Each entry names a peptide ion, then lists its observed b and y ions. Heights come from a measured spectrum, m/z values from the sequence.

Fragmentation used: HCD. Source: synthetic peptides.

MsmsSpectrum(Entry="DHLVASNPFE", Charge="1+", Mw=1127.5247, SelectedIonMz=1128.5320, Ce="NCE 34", mz=[148.060, 253.093, 295.129, 366.177, 392.182, 465.246, 506.225, 536.283, 623.315, 664.294, 737.358, 763.362, 834.410, 981.479, 1013.505], intensity=[1, 65, 3, 100, 16, 42, 2, 27, 9, 1, 9, 1, 2, 1, 1], annotation=["y1", "b2", "y2", "b3", "y3", "b4", "y4", "b5", "b6", "y6", "b7", "y7", "b8", "b9", "y9"])

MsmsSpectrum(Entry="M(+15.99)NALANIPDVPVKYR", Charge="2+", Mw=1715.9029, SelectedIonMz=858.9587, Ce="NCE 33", mz=[175.119, 262.086, 333.123, 338.182, 446.207, 466.277, 487.277, 517.244, 543.819, 565.346, 631.287, 662.398, 744.371, 761.467, 876.494, 973.547, 1086.631, 1200.674, 1271.711, 1384.795, 1455.832], intensity=[5, 37, 53, 4, 14, 3, 2, 7, 1, 1, 8, 20, 8, 50, 3, 100, 14, 26, 32, 12, 3], annotation=["y1", "b2", "b3", "y2", "b4", "y3", "y8^2+", "b5", "y9^2+", "y4", "b6", "y5", "b7", "y6", "y7", "y8", "y9", "y10", "y11", "y12", "y13"])

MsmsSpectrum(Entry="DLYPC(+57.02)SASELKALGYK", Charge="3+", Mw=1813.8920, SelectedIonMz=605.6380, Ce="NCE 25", mz=[147.113, 229.118, 310.176, 340.211, 367.198, 392.182, 396.753, 480.282, 489.234, 504.790, 551.319, 583.824, 663.840, 679.414, 712.366, 792.498, 793.898, 921.540, 1008.572, 1079.609, 1166.642, 1326.672], intensity=[1, 17, 1, 1, 1, 7, 1, 1, 1, 1, 1, 1, 4, 1, 100, 1, 25, 1, 1, 1, 1, 1], annotation=["y1", "b2", "y2", "y6^2+", "y3", "b3", "y7^2+", "y4", "b4", "y9^2+", "y5", "y11^2+", "y12^2+", "y6", "y13^2+", "y7", "y14^2+", "y8", "y9", "y10", "y11", "y12"])

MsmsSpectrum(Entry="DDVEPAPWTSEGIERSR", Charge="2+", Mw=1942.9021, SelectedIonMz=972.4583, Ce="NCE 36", mz=[175.119, 231.061, 262.151, 330.130, 418.252, 459.172, 659.331, 694.849, 717.400, 743.376, 857.431, 914.945, 933.475, 1034.522, 1317.655, 1485.745], intensity=[9, 14, 8, 26, 5, 5, 57, 3, 18, 100, 52, 39, 5, 4, 10, 8], annotation=["y1", "b2", "y2", "b3", "y3", "b4", "y11^2+", "y12^2+", "y6", "y13^2+", "y15^2+", "y16^2+", "y8", "y9", "y11", "y13"])

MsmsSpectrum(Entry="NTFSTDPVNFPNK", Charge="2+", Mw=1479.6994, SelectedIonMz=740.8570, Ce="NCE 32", mz=[147.113, 216.098, 261.156, 358.208, 363.166, 408.224, 450.198, 505.277, 619.320, 666.273, 718.388, 815.441, 930.468, 1031.516, 1118.548, 1123.505, 1265.616], intensity=[5, 40, 7, 58, 15, 6, 4, 25, 21, 2, 4, 100, 20, 18, 38, 2, 20], annotation=["y1", "b2", "y2", "y3", "b3", "y7^2+", "b4", "y4", "y5", "b6", "y6", "y7", "y8", "y9", "y10", "b10", "y11"])

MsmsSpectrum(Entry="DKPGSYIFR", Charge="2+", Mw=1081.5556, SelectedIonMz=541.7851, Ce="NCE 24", mz=[175.119, 244.129, 322.187, 341.182, 420.224, 435.271, 484.272, 485.235, 598.335, 648.299, 685.367, 742.388, 761.383, 839.441, 908.451], intensity=[1, 22, 1, 1, 33, 1, 10, 1, 1, 1, 2, 5, 1, 100, 1], annotation=["y1", "b2", "y2", "b3", "y7^2+", "y3", "y8^2+", "b5", "y4", "b6", "y5", "y6", "b7", "y7", "b8"])

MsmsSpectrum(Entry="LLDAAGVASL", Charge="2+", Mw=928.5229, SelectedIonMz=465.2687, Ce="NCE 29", mz=[132.102, 219.134, 227.175, 290.171, 342.202, 413.239, 446.261, 484.277, 541.298, 588.335, 640.366, 711.404], intensity=[85, 100, 20, 16, 13, 9, 3, 13, 21, 3, 36, 15], annotation=["y1", "y2", "b2", "y3", "b3", "b4", "y5", "b5", "b6", "y7", "b7", "b8"])

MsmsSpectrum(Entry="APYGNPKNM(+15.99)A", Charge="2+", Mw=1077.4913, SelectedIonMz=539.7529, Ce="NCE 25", mz=[169.097, 237.090, 332.160, 345.666, 351.133, 389.182, 455.708, 479.228, 495.229, 503.225, 504.234, 576.281, 600.278, 690.324, 728.373, 747.345, 842.416, 910.409, 1007.461], intensity=[18, 5, 10, 1, 6, 6, 10, 2, 17, 20, 100, 40, 1, 9, 6, 30, 3, 35, 2], annotation=["b2", "y2", "b3", "y6^2+", "y3", "b4", "y8^2+", "y4", "b9^2+", "b5", "y9^2+", "y5", "b6", "y6", "b7", "y7", "b8", "y8", "y9"])

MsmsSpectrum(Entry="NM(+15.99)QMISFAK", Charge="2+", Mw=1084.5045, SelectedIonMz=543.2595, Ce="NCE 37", mz=[147.113, 218.150, 262.086, 365.218, 390.144, 452.250, 565.334, 696.375, 824.433], intensity=[86, 73, 40, 36, 18, 100, 57, 68, 25], annotation=["y1", "y2", "b2", "y3", "b3", "y4", "y5", "y6", "y7"])

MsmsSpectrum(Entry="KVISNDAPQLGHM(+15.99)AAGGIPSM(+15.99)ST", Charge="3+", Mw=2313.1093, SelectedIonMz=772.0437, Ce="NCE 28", mz=[120.066, 207.098, 228.171, 341.255, 354.133, 441.165, 538.218, 630.838, 657.357, 704.356, 728.394, 739.875, 775.393, 803.904, 832.415, 888.957, 937.483, 980.999, 1054.517, 1066.589], intensity=[2, 5, 1, 5, 5, 3, 100, 2, 4, 7, 5, 5, 9, 4, 44, 89, 2, 3, 4, 2], annotation=["y1", "y2", "b2", "b3", "y3", "y4", "y5", "b12^2+", "b6", "b13^2+", "b7", "b14^2+", "b15^2+", "b16^2+", "b17^2+", "b18^2+", "b19^2+", "b20^2+", "b21^2+", "b10"])